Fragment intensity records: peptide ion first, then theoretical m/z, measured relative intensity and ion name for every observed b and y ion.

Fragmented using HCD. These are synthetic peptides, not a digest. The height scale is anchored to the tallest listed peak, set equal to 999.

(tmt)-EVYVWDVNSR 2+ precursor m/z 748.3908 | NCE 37
#1 175.119;390 [y1]
#2 262.151;60 [y2]
#3 359.213;549 [b1]
#4 376.194;70 [y3]
#5 458.281;330 [b2]
#6 475.262;999 [y4]
#7 590.289;120 [y5]
#8 621.345;599 [b3]
#9 720.413;629 [b4]
#10 776.369;170 [y6]
#11 875.437;170 [y7]
#12 906.492;120 [b5]
#13 1021.519;819 [b6]
#14 1038.500;330 [y8]
#15 1120.588;140 [b7]
#16 1137.569;390 [y9]
#17 1234.631;50 [b8]
#18 1321.663;120 [b9]

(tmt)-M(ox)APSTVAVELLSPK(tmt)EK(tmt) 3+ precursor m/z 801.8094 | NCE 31
#1 376.276;190 [y1]
#2 377.206;160 [b1]
#3 448.243;240 [b2]
#4 480.318;579 [y4++]
#5 505.318;70 [y2]
#6 523.834;589 [y5++]
#7 580.376;220 [y6++]
#8 632.328;20 [b4]
#9 636.918;300 [y7++]
#10 701.440;140 [y8++]
#11 733.375;80 [b5]
#12 750.974;100 [y9++]
#13 786.492;110 [y10++]
#14 832.444;180 [b6]
#15 836.026;80 [y11++]
#16 862.576;40 [y3]
#17 886.550;70 [y12++]
#18 903.481;310 [b7]
#19 930.066;30 [y13++]
#20 950.055;50 [b14++]
#21 959.629;999 [y4]
#22 978.593;470 [y14++]
#23 1002.549;100 [b8]
#24 1014.111;270 [y15++]
#25 1046.661;919 [y5]
#26 1131.592;250 [b9]
#27 1159.745;350 [y6]
#28 1244.676;110 [b10]
#29 1272.829;140 [y7]
#30 1357.760;100 [b11]
#31 1401.872;140 [y8]
#32 1444.792;100 [b12]
#33 1500.940;60 [y9]
#34 1571.977;50 [y10]

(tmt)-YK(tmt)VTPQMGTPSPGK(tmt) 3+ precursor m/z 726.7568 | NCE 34
#1 265.679;450 [y3++]
#2 309.195;80 [y4++]
#3 357.721;120 [y5++]
#4 375.749;80 [b2++]
#5 376.276;210 [y1]
#6 393.234;60 [b1]
#7 408.245;30 [y6++]
#8 425.284;150 [b3++]
#9 433.297;120 [y2]
#10 475.807;539 [b4++]
#11 530.350;889 [y3]
#12 588.363;639 [b6++]
#13 614.831;40 [y10++]
#14 617.382;240 [y4]
#15 653.883;260 [b7++]
#16 682.394;509 [b8++]
#17 714.435;999 [y5]
#18 732.918;629 [b9++]
#19 750.491;90 [b2]
#20 815.482;60 [y6]
#21 824.960;80 [b11++]
#22 849.560;90 [b3]
#23 872.504;160 [y7]
#24 893.518;30 [y13++]
#25 950.608;170 [b4]
#26 1003.544;100 [y8]
#27 1175.719;30 [b6]
#28 1228.656;80 [y10]
#29 1464.828;50 [b9]

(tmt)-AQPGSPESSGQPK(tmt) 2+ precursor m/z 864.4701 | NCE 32
#1 301.207;350 [b1]
#2 376.276;50 [y1]
#3 429.266;999 [b2]
#4 473.328;919 [y2]
#5 529.788;50 [y8++]
#6 583.340;90 [b4]
#7 650.341;200 [y11++]
#8 658.409;90 [y4]
#9 670.372;320 [b5]
#10 714.370;90 [y12++]
#11 745.441;70 [y5]
#12 896.468;110 [b7]
#13 983.500;50 [b8]
#14 1058.568;380 [y8]
#15 1070.532;60 [b9]
#16 1127.553;70 [b10]
#17 1145.600;70 [y9]
#18 1202.621;60 [y10]
#19 1255.612;430 [b11]
#20 1299.674;809 [y11]
#21 1427.733;70 [y12]

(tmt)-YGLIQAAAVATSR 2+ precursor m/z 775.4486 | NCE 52
#1 175.119;330 [y1]
#2 262.151;90 [y2]
#3 363.199;40 [y3]
#4 393.234;360 [b1]
#5 434.236;70 [y4]
#6 450.255;719 [b2]
#7 533.304;30 [y5]
#8 563.339;999 [b3]
#9 604.341;20 [y6]
#10 676.423;460 [b4]
#11 746.416;30 [y8]
#12 804.482;270 [b5]
#13 874.474;10 [y9]
#14 875.519;110 [b6]
#15 946.556;50 [b7]
#16 1157.664;10 [y12]

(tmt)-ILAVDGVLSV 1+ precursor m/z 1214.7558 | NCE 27
#1 343.254;150 [b1]
#2 456.338;210 [b2]
#3 527.375;320 [b3]
#4 626.444;460 [b4]
#5 741.471;889 [b5]
#6 798.492;270 [b6]
#7 872.509;30 [y9]
#8 897.561;999 [b7]
#9 1010.645;779 [b8]
#10 1097.677;350 [b9]

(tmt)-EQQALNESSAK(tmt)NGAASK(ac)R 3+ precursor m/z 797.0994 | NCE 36
#1 175.119;999 [y1]
#2 345.224;120 [y2]
#3 359.213;879 [b1]
#4 432.257;210 [y3]
#5 487.271;629 [b2]
#6 503.294;210 [y4]
#7 551.830;130 [y8++]
#8 574.331;200 [y5]
#9 587.349;380 [y9++]
#10 615.330;749 [b3]
#11 630.865;170 [y10++]
#12 631.352;639 [y6]
#13 674.381;629 [y11++]
#14 686.367;949 [b4]
#15 738.902;180 [y12++]
#16 745.395;480 [y7]
#17 795.924;390 [y13++]
#18 799.451;579 [b5]
#19 822.951;330 [b11++]
#20 852.466;360 [y14++]
#21 879.973;150 [b12++]
#22 887.984;480 [y15++]
#23 913.494;290 [b6]
#24 944.002;390 [b14++]
#25 952.013;230 [y16++]
#26 979.521;140 [b15++]
#27 1016.043;370 [y17++]
#28 1023.037;220 [b16++]
#29 1042.537;320 [b7]
#30 1108.090;440 [b17++]
#31 1260.722;120 [y10]

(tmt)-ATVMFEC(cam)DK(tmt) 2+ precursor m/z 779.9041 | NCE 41
#1 301.207;679 [b1]
#2 376.276;749 [y1]
#3 402.255;999 [b2]
#4 491.303;160 [y2]
#5 501.323;739 [b3]
#6 632.364;529 [b4]
#7 651.333;250 [y3]
#8 779.432;160 [b5]
#9 780.376;150 [y4]
#10 908.475;120 [b6]
#11 927.444;130 [y5]
#12 1058.485;100 [y6]
#13 1183.532;70 [b8]
#14 1258.601;30 [y8]

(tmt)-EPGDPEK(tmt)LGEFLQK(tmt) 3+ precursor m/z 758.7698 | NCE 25
#1 359.213;90 [b1]
#2 376.276;20 [y1]
#3 504.334;20 [y2]
#4 606.337;20 [b7++]
#5 617.418;10 [y3]
#6 628.314;400 [b4]
#7 662.879;30 [b8++]
#8 691.390;10 [b9++]
#9 710.950;40 [y8++]
#10 755.911;60 [b10++]
#11 764.487;30 [y4]
#12 823.998;999 [y10++]
#13 829.445;30 [b11++]
#14 854.409;10 [b6]
#15 885.988;40 [b12++]
#16 950.017;30 [b13++]
#17 950.551;30 [y6]
#18 958.548;210 [y13++]
#19 1063.635;10 [y7]

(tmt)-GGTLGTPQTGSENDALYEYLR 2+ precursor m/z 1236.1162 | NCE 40
#1 175.119;340 [y1]
#2 287.192;160 [b1]
#3 288.203;70 [y2]
#4 344.213;210 [b2]
#5 445.261;589 [b3]
#6 451.266;280 [y3]
#7 558.345;380 [b4]
#8 580.309;90 [y4]
#9 615.366;599 [b5]
#10 716.414;569 [b6]
#11 743.372;110 [y5]
#12 856.456;90 [y6]
#13 927.493;999 [y7]
#14 941.525;140 [b8]
#15 1042.520;130 [y8]
#16 1099.594;40 [b10]
#17 1156.563;160 [y9]
#18 1186.627;20 [b11]
#19 1285.606;50 [y10]
#20 1315.669;30 [b12]
#21 1372.638;40 [y11]
#22 1429.659;160 [y12]
#23 1530.707;110 [y13]
#24 1544.739;60 [b14]
#25 1615.776;20 [b15]
#26 1658.766;20 [y14]
#27 1755.818;290 [y15]
#28 1856.866;20 [y16]
#29 1913.888;60 [y17]